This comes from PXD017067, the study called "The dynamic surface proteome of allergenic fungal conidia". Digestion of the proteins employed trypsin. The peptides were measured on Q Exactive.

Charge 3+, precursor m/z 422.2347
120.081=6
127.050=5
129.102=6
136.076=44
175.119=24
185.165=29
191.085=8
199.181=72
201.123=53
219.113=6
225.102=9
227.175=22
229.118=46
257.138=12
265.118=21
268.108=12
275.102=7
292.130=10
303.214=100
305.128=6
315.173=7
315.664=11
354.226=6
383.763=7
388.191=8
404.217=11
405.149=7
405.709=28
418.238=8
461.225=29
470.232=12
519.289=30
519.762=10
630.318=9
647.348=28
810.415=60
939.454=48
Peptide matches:
  LLVEYQTDKR: very strong, 99%
Formula: C56H93N15O18; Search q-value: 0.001; From protein: Probable alpha/beta-glucosidase agdC (agdC, Q4WRH9); Measured neutral mass: 1263.682 Da
Annotation: y1+ at 175.119 | y2+ at 303.214 | y3+ at 418.238 | y4+ at 519.289 | y5+ at 647.348 | y6+ at 810.415 | y6++ at 405.709 | y7+ at 939.454 | y7++ at 470.232 | y8++ at 519.762 | b2+ at 227.175 | y5-NH3+ at 630.318 | y5-H2O++ at 315.173 | y5-NH3++ at 315.664 | y7-H2O++ at 461.225 | a2+ at 199.181 | int VE-CO at 201.123 | int VE at 229.118 | int YQ at 292.130 | Imm-Y at 136.076